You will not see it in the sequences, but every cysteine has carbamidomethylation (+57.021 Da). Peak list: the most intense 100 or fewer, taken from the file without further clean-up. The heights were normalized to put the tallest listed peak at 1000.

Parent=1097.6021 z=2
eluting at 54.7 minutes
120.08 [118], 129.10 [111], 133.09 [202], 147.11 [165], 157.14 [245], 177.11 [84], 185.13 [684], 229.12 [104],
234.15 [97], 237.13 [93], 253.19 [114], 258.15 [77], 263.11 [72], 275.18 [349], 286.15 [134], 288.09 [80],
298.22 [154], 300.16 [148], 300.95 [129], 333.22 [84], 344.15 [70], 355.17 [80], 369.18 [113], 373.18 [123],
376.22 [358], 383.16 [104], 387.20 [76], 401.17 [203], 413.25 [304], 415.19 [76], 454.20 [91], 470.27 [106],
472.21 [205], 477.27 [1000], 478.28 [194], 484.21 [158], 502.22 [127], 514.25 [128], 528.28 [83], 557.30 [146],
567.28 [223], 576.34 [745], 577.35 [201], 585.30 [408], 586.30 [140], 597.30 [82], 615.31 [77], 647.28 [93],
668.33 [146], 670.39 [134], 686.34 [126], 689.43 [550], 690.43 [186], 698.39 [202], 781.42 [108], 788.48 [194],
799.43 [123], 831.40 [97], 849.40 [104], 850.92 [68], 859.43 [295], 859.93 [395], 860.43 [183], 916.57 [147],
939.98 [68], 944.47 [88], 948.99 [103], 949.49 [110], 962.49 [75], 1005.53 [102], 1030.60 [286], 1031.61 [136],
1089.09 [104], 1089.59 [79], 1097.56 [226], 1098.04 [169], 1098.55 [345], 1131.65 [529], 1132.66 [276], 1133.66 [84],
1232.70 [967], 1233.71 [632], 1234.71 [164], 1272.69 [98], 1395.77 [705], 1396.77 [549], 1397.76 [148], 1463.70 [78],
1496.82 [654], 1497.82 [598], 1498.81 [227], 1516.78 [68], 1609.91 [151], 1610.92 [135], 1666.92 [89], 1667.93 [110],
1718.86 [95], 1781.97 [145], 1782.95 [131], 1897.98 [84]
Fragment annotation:
  147.11 y1 +K
  275.18 y3 +GA
  376.22 y4 +T
  477.27 y5 +T
  576.34 y6 +V
  689.43 y7 +I
  1030.60 y10 +NQV
  1131.65 y11 +T
  1232.70 y12 +T
  1395.77 y13 +Y
  1496.82 y14 +T
  1609.91 y15 +L
  1666.92 y16 +G
  948.99 y18^2 +DN[Deamidated]
  1005.53 y19^2 +I
  185.13 b2 +LA
  298.22 b3 +I
  413.25 b4 +D
  528.28 b5 +N[Deamidated]
  585.30 b6 +G
  698.39 b7 +L
  799.43 b8 +T
  962.49 b9 +Y
  129.10 y1-H2O
  258.15 y3-NH3
  567.28 b6-H2O
  781.42 b8-H2O
  157.14 a2
  557.30 a6
  670.39 a7
  1089.09 precursor-NH3^2
  229.12 ID internal
  286.15 N[Deamidated]GL internal
  288.09 DN[Deamidated]G internal
  300.16 AID internal
  344.15 IDN[Deamidated] internal
  401.17 IDN[Deamidated]G internal
  415.19 AIDN[Deamidated] internal
  478.28 y5 isotope
  577.35 y6 isotope
  586.30 b6 isotope
  690.43 y7 isotope
  949.49 y18^2 isotope
  1031.61 y10 isotope
  1089.59 precursor-NH3^2 isotope
  1132.66 y11 isotope
  1133.66 y11 2nd isotope
  1233.71 y12 isotope
  1234.71 y12 2nd isotope
  1396.77 y13 isotope
  1497.82 y14 isotope
  1498.81 y14 2nd isotope
  1610.92 y15 isotope
  1667.93 y16 isotope
Peptide candidates:
* LAIDN[Deamidated]GLTYTTNQVIVTTGAK (0.99)
PTMs: deamidation on N5; Chemical formula: C96H160N24O34; Theoretical neutral mass: 2193.1529 Da; Explained intensity: 71%; Source protein: Aminotransferase (aspB, A0A1D2K806); Protein's organism: Brochothrix thermosphacta; Observed mass: 2193.190 Da

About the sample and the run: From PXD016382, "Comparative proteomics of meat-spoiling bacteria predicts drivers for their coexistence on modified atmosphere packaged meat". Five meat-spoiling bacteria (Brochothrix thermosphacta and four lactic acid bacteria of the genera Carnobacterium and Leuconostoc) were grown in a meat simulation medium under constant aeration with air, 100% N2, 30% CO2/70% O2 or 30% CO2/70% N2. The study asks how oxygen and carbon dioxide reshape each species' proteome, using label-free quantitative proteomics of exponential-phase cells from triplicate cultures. Sample conditions: material: bacterial cells; medium: meat simulation medium; time: exponential growth phase. Cleaved with trypsin. Measured on Q Exactive HF-X (HCD).